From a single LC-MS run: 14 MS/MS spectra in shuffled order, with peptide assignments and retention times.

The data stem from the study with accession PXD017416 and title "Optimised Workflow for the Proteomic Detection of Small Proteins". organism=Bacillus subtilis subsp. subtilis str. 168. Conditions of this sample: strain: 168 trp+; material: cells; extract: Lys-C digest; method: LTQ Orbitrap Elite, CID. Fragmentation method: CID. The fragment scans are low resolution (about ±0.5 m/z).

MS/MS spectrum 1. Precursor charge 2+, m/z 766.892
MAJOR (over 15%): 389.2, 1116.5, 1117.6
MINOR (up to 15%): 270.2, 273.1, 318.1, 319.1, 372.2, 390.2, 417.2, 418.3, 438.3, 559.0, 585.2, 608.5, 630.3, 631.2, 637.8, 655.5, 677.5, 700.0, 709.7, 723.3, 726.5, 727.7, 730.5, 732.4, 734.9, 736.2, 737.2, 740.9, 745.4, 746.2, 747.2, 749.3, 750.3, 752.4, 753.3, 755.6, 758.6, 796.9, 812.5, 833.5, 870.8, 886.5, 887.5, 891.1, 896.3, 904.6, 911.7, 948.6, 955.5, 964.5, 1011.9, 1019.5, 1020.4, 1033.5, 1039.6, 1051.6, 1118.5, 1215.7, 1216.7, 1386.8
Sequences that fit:
1) FGLVPADTFFYQK - confident
Peak labels: 732.4 y5, 1116.5 y9, 559.0 y9++, 1215.7 y10, 608.5 y10++, 318.1 b3, 417.2 b4, 389.2 a4, 418.3 b4 isotope, 1117.6 y9 isotope, 1216.7 y10 isotope
Retention time: 121.3 min

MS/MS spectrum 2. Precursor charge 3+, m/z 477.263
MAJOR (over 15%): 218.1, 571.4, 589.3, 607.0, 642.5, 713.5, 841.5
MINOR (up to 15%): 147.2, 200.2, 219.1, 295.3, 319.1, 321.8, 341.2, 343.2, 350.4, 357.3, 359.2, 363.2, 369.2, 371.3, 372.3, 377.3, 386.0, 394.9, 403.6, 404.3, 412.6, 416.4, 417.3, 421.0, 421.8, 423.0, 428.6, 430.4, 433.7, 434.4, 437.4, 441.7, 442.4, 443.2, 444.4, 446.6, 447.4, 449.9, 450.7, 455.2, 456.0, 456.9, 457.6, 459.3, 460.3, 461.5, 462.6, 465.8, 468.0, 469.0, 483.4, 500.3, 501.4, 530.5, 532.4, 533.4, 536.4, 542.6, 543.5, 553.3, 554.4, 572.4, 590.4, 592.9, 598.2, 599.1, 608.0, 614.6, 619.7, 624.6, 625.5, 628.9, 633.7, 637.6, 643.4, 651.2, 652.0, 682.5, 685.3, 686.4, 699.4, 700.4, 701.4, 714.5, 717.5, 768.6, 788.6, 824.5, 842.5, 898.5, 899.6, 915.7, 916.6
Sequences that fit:
1) RLTEAAAQGKGEAK - confident
Peak labels: 218.1 y2, 404.3 y4, 589.3 y6, 717.5 y7, 359.2 y7++, 788.6 y8, 394.9 y8++, 430.4 y9++, 465.8 y10++, 530.5 y11++, 637.6 y13++, 371.3 b3, 500.3 b4, 571.4 b5, 713.5 b7, 357.3 b7++, 841.5 b8, 898.5 b9, 449.9 b9++, 607.0 b12++, 200.2 y2-H2O, 700.4 y7-NH3, 598.2 b12-H2O++ or b12-NH3++, 642.5 b13++ or b6, 501.4 b4 isotope, 590.4 y6 isotope, 701.4 y7-NH3 isotope, 714.5 b7 isotope, 899.6 b9 isotope
Retention time: 10.6 min

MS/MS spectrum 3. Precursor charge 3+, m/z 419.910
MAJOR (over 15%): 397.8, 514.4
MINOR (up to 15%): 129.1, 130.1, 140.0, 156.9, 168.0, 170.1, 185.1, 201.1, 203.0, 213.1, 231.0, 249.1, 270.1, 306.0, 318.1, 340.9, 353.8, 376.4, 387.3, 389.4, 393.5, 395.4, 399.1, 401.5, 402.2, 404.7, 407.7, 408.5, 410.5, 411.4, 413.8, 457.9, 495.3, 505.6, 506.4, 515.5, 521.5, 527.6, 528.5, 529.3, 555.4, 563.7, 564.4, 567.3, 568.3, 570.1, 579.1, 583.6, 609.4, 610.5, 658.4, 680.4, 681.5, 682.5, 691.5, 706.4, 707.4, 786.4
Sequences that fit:
1) TEIKQELRQL - confident
Peak labels: 529.3 y4, 457.9 y7++, 514.4 y8++, 579.1 y9++, 231.0 b2, 399.1 y3-NH3, 203.0 a2
Retention time: 45.6 min

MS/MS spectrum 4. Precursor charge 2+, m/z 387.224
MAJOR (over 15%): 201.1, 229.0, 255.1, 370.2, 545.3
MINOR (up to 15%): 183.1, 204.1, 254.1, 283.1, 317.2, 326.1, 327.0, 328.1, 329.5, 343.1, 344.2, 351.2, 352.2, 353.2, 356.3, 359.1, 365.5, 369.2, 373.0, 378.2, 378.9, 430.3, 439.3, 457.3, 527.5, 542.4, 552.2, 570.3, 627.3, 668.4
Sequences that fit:
1) DLDLIGK - confident
Peak labels: 204.1 y2, 317.2 y3, 430.3 y4, 545.3 y5, 229.0 b2, 344.2 b3, 457.3 b4, 570.3 b5, 552.2 b5-H2O, 201.1 a2, 378.2 p-H2O++
Retention time: 75.0 min

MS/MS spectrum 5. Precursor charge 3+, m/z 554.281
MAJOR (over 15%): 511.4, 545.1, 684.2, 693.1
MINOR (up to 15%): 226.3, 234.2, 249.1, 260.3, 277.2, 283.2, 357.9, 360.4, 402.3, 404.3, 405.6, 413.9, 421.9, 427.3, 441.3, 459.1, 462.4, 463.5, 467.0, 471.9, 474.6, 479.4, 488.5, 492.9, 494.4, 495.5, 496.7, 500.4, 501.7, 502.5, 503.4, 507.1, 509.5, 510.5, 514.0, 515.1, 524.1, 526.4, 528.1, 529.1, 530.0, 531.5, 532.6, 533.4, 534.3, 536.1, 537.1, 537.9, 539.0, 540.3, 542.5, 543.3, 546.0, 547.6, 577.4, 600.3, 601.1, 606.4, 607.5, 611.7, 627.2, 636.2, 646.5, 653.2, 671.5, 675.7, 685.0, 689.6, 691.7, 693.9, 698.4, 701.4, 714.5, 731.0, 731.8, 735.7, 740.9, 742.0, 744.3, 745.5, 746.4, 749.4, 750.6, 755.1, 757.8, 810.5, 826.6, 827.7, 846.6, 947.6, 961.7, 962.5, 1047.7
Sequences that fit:
1) YLNGERVDHDTTIK - confident
Peak labels: 714.5 y6, 357.9 y6++, 636.2 y11++, 693.1 y12++, 277.2 b2, 600.3 b10++, 701.4 b12++, 757.8 b13++, 249.1 a2, 684.2 y12-H2O++ or y12-NH3++
Retention time: 29.2 min

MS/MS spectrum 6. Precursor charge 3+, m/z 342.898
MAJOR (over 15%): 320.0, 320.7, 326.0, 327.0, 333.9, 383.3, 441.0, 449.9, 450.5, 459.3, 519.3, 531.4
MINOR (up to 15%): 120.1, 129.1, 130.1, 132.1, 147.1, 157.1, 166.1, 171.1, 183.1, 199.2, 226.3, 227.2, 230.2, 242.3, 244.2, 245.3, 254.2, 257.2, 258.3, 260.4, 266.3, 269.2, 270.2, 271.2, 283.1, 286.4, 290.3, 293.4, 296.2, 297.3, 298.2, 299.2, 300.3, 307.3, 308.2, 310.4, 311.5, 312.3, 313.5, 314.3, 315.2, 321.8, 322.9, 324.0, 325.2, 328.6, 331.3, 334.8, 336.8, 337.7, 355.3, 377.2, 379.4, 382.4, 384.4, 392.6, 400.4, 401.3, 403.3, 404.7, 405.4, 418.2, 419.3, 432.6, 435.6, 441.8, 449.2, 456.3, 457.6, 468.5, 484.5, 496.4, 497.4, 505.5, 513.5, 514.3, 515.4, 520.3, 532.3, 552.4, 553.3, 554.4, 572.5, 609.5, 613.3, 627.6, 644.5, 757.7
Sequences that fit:
1) RILLLRDK - confident
Peak labels: 147.1 y1, 418.2 y3, 531.4 y4, 266.3 y4++, 644.5 y5, 322.9 y5++, 270.2 b2, 496.4 b4, 441.0 b7++, 130.1 y1-NH3, 514.3 y4-NH3, 383.3 b3 or b6++, 336.8 p-H2O+++, 419.3 y3 isotope, 497.4 b4 isotope, 515.4 y4-NH3 isotope, 532.3 y4 isotope
Retention time: 30.7 min

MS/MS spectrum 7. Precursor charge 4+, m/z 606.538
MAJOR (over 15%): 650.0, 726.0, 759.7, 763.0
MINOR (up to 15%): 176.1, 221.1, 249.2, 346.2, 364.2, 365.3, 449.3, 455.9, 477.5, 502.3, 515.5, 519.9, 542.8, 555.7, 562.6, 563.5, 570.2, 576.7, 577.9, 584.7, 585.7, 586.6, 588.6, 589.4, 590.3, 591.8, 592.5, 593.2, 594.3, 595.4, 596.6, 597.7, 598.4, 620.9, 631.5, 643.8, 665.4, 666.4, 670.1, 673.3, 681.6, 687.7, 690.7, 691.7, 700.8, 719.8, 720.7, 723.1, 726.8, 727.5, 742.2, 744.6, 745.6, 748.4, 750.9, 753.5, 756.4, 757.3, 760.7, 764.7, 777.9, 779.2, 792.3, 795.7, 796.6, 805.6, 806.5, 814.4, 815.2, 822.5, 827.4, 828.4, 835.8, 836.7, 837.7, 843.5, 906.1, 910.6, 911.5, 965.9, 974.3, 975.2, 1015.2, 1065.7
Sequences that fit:
1) FTDISSYRDVESLNMYHAFK - confident
Peak labels: 665.4 y5, 910.6 y7, 455.9 y7++, 974.3 y16++, 650.0 y16+++, 687.7 y17+++, 726.0 y18+++, 249.2 b2, 364.2 b3, 221.1 a2, 759.7 y19+++ or b19+++, 666.4 y5 isotope, 911.5 y7 isotope
Retention time: 97.9 min

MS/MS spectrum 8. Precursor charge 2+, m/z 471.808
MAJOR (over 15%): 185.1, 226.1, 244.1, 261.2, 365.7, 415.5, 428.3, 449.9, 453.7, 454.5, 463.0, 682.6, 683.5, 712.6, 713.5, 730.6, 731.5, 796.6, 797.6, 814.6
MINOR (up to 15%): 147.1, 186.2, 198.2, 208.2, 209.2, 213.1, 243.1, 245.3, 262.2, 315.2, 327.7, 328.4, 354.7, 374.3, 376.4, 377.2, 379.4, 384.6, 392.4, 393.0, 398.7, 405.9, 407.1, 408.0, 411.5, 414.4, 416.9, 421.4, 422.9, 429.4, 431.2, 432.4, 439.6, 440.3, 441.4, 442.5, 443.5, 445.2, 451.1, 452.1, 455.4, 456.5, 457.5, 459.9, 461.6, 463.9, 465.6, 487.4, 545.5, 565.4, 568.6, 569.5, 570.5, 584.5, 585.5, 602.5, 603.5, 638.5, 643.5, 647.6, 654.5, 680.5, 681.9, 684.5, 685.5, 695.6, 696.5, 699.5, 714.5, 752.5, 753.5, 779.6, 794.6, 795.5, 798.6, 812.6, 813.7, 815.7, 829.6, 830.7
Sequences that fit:
1) LVSRLINK - confident
Peak labels: 147.1 y1, 261.2 y2, 374.3 y3, 487.4 y4, 643.5 y5, 730.6 y6, 365.7 y6++, 829.6 y7, 415.5 y7++, 213.1 b2, 456.5 b4, 569.5 b5, 682.6 b6, 796.6 b7, 712.6 y6-H2O, 713.5 y6-NH3, 812.6 y7-NH3, 779.6 b7-NH3, 185.1 a2, 654.5 a6, 244.1 y2-NH3 or y4++, 463.0 p-H2O++, 570.5 b5 isotope, 683.5 b6 isotope, 714.5 y6-NH3 isotope, 731.5 y6 isotope, 813.7 y7-NH3 isotope, 830.7 y7 isotope
Retention time: 23.8 min

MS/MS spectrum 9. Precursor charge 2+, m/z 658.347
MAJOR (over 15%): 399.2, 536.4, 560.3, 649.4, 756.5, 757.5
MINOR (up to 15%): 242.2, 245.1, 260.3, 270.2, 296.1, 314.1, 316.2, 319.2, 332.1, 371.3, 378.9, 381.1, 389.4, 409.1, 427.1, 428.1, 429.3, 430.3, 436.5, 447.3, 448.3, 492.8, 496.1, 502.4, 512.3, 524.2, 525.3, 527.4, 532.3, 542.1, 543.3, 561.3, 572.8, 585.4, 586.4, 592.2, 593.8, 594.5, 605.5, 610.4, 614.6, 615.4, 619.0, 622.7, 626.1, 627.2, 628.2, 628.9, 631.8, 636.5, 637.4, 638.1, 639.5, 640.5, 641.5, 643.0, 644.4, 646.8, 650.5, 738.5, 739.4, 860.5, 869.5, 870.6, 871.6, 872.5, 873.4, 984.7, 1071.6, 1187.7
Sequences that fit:
1) EDSLDPVIGRSK - confident
Peak labels: 447.3 y4, 756.5 y7, 378.9 y7++, 871.6 y8, 436.5 y8++, 536.4 y10++, 593.8 y11++, 332.1 b3, 560.3 b5, 869.5 b8, 429.3 y4-H2O, 314.1 b3-H2O, 542.1 b5-H2O, 649.4 p-H2O++, 448.3 y4 isotope, 561.3 b5 isotope, 757.5 y7 isotope, 870.6 b8 isotope, 872.5 y8 isotope
Retention time: 49.3 min

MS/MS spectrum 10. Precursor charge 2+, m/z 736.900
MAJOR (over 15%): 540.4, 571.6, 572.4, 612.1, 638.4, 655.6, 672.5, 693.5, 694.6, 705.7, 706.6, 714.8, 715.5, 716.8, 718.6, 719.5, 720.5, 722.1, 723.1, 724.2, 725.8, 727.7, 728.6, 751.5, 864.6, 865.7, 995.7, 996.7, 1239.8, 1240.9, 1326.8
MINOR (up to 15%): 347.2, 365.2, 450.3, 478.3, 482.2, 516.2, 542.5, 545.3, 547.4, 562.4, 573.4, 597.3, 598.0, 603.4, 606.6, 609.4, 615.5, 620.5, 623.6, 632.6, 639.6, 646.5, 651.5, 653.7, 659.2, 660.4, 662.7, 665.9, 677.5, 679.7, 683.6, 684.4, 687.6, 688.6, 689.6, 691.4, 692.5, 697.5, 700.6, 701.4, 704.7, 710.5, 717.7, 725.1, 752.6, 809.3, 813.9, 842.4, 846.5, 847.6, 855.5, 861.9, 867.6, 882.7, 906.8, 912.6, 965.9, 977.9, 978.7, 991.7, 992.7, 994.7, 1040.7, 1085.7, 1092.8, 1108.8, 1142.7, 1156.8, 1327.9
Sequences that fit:
1) YSNLMILRTFSK - confident
Peak labels: 482.2 y4, 638.4 y5, 751.5 y6, 864.6 y7, 995.7 y8, 1108.8 y9, 612.1 y10++, 655.6 y11++, 365.2 b3, 478.3 b4, 609.4 b5, 991.7 b8, 1092.8 b9, 1239.8 b10, 1326.8 b11, 620.5 y5-H2O, 978.7 y8-NH3, 646.5 y11-H2O++, 347.2 b3-H2O, 450.3 a4, 727.7 p-H2O++, 639.6 y5 isotope, 752.6 y6 isotope, 865.7 y7 isotope, 996.7 y8 isotope, 1240.9 b10 isotope, 1327.9 b11 isotope
Retention time: 83.1 min

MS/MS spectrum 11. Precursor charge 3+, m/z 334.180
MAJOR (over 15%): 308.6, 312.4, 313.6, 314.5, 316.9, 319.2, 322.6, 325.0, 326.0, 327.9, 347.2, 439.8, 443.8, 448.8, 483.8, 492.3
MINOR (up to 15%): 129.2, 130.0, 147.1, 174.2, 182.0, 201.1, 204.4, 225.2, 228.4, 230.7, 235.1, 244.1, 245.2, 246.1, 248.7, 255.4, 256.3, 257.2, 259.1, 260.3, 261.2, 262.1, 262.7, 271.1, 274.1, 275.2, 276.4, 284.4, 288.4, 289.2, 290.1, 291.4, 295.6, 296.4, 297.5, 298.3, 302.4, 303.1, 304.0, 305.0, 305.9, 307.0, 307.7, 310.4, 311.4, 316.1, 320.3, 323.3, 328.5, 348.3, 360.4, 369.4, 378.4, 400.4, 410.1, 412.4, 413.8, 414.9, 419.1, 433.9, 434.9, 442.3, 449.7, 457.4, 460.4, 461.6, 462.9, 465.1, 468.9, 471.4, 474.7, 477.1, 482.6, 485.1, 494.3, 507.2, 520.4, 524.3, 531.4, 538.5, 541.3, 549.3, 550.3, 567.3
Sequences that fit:
1) NSHMALTVK - confident
Peak labels: 147.1 y1, 246.1 y2, 347.2 y3, 460.4 y4, 230.7 y4++, 531.4 y5, 443.8 y8++, 541.3 b5, 327.9 b6++
Retention time: 18.0 min

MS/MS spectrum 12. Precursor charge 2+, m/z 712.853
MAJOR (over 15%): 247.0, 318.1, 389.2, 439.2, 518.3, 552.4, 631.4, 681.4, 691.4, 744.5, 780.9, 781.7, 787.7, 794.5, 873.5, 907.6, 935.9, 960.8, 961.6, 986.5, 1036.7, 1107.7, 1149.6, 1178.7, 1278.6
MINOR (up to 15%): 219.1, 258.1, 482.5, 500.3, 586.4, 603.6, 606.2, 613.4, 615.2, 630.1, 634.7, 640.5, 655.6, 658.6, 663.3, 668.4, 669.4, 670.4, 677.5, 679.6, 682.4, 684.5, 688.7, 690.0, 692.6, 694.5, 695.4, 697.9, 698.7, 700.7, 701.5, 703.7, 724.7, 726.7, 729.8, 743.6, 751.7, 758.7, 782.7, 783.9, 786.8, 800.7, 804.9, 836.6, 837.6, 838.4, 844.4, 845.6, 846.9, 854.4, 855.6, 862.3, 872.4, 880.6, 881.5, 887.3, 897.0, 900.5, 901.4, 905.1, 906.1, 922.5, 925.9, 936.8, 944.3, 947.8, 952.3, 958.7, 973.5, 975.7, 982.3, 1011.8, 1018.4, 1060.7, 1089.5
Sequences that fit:
1) DMAAEIIELYEK - confident
Peak labels: 439.2 y3, 552.4 y4, 681.4 y5, 794.5 y6, 907.6 y7, 1036.7 y8, 1107.7 y9, 1178.7 y10, 655.6 y11++, 247.0 b2, 318.1 b3, 389.2 b4, 518.3 b5, 631.4 b6, 744.5 b7, 873.5 b8, 986.5 b9, 1149.6 b10, 1278.6 b11, 258.1 y2-H2O, 663.3 y5-H2O, 500.3 b5-H2O, 613.4 b6-H2O, 219.1 a2, 703.7 p-H2O++, 682.4 y5 isotope
Retention time: 131.4 min

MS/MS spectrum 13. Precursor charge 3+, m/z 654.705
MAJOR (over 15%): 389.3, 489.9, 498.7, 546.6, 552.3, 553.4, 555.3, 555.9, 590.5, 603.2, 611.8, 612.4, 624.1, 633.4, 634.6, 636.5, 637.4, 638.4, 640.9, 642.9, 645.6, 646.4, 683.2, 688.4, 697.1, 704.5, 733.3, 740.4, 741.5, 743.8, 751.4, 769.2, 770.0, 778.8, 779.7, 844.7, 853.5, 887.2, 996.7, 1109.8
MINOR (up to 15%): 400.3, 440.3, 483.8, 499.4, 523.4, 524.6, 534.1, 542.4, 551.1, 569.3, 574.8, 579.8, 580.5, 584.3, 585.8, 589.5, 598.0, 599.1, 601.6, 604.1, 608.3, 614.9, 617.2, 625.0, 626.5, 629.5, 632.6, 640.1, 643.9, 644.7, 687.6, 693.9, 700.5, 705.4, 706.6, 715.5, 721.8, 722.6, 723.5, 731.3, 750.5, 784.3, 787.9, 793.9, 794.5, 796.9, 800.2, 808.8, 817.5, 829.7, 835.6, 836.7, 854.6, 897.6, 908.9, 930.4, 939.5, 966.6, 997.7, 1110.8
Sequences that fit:
1) RNELGILTVLLSTYNQK - confident
Peak labels: 389.3 y3, 552.3 y4, 740.4 y6, 853.5 y7, 966.6 y8, 483.8 y8++, 697.1 y12++, 400.3 b3, 897.6 b8, 996.7 b9, 498.7 b9++, 1109.8 b10, 555.3 b10++, 611.8 b11++, 844.7 b15++, 489.9 b9-H2O++, 553.4 y4 isotope, 741.5 y6 isotope, 854.6 y7 isotope, 997.7 b9 isotope, 1110.8 b10 isotope
Retention time: 136.7 min

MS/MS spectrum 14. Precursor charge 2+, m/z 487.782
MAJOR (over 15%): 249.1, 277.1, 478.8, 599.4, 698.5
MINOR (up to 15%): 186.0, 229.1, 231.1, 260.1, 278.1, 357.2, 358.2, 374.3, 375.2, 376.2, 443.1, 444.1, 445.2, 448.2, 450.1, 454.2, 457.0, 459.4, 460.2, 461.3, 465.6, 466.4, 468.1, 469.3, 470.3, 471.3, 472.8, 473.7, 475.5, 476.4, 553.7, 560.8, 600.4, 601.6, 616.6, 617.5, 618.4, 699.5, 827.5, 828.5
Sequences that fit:
1) FEVLEPLK - confident
Peak labels: 357.2 y3, 599.4 y5, 698.5 y6, 827.5 y7, 277.1 b2, 376.2 b3, 828.5 b7, 249.1 a2, 461.3 a4, 478.8 p-H2O++, 699.5 y6 isotope
Retention time: 86.1 min